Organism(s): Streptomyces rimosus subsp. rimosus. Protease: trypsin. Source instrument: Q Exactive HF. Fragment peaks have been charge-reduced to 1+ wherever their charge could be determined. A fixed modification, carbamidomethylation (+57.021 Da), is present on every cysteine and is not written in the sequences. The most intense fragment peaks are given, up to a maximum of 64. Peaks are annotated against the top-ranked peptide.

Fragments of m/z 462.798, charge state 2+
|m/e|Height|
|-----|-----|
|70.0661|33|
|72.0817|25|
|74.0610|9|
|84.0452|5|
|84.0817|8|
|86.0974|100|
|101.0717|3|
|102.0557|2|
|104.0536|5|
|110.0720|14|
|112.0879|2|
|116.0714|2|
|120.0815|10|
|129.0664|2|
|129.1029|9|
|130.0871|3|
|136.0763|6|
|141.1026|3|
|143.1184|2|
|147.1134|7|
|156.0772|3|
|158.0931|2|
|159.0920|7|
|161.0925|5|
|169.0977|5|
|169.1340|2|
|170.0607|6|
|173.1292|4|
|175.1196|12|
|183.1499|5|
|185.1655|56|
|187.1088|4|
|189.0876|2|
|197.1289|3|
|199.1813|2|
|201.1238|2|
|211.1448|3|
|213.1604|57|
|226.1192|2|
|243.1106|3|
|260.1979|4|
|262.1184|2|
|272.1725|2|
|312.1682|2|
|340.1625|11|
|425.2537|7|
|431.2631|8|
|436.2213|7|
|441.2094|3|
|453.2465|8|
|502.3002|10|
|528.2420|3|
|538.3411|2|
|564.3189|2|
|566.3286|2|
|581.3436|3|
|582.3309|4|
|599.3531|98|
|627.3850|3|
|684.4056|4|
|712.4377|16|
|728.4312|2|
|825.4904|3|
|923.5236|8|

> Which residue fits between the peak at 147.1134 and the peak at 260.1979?
The residue matching the gap of 113.0845 is leucine or isoleucine (L/I), residue mass 113.0841.

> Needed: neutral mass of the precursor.
That works out to 923.581 Da: (m/z − 1.00728) × 2.

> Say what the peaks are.
| m/z | ion |
|---|---|
| 147.11 | y(1) |
| 260.20 | y(2) |
| 431.26 | y(4) |
| 502.30 | y(5) |
| 599.35 | y(6) |
| 712.44 | y(7) |
| 213.16 | b(2) |
| 129.10 | y(1)-H2O |
| 130.09 | y(1)-NH3 |
| 582.33 | y(6)-NH3 |
| 185.17 | a(2) |
| 101.07 | int. AG-CO |
| 129.07 | int. AG |
| 141.10 | int. PA-CO |
| 169.10 | int. PA |
| 183.15 | int. IP-CO |
| 211.14 | int. IP |
| 226.12 | int. PAG |
| 243.11 | int. AGN |
| 340.16 | int. PAGN |
| 453.25 | int. PAGNL |
| 70.07 | immonium P |
| 72.08 | immonium V |
| 84.08 | immonium K-NH3 |
| 86.10 | immonium L/I |

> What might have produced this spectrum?
LVIPAGNLK
Confidence: high, 99%

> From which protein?
Xaa-Pro aminopeptidase (pepPI, A0ABY3Z1R9), residues 73 to 81.